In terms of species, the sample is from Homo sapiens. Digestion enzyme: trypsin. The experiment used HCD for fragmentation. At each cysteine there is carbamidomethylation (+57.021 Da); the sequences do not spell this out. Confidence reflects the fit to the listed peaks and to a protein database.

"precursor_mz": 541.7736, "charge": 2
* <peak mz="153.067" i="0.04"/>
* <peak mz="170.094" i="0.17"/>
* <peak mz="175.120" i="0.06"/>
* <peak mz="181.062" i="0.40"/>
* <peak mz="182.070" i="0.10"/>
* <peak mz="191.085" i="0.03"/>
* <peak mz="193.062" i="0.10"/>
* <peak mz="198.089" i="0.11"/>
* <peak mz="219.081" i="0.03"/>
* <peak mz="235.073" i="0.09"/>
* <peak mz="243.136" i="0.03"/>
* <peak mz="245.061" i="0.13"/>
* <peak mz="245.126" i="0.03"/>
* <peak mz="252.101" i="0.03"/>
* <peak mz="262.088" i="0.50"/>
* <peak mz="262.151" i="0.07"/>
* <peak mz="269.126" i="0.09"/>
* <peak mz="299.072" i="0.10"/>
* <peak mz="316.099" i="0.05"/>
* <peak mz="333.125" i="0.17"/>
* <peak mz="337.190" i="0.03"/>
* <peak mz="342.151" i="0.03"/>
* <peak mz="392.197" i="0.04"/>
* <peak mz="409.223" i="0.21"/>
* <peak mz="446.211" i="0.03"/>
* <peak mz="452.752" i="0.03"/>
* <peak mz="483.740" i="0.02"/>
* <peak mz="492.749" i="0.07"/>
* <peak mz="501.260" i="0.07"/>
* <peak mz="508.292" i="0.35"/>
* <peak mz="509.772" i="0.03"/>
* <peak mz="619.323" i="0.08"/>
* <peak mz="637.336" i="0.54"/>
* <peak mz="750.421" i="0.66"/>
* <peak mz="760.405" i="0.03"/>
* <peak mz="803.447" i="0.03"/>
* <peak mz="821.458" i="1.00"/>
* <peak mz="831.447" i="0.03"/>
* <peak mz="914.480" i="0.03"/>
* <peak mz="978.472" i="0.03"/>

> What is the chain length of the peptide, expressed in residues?
Residue count: 9.

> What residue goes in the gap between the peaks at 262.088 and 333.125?
The gap amounts to 71.037; the matching residue is alanine (A) at residue mass 71.037.

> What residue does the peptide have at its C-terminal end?
R, arginine.

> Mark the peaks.
mz,ion
175.120,y1
262.151,y2
409.223,y3
508.292,y4
637.336,y5
750.421,y6
821.458,y7
262.088,b2
333.125,b3
446.211,b4
245.126,y2-NH3
392.197,y3-NH3
619.323,y5-H2O
803.447,y7-H2O
198.089,b2-CH4SO
245.061,b2-NH3
269.126,b3-CH4SO
316.099,b3-NH3
509.772,precursor-CH4SO++
191.085,internal-M[Oxidation]A-CO
219.081,internal-M[Oxidation]A
243.136,internal-LE

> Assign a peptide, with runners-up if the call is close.
NM[Oxidation]ALEVFSR, very high

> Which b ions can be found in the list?
b2, b3 and b4.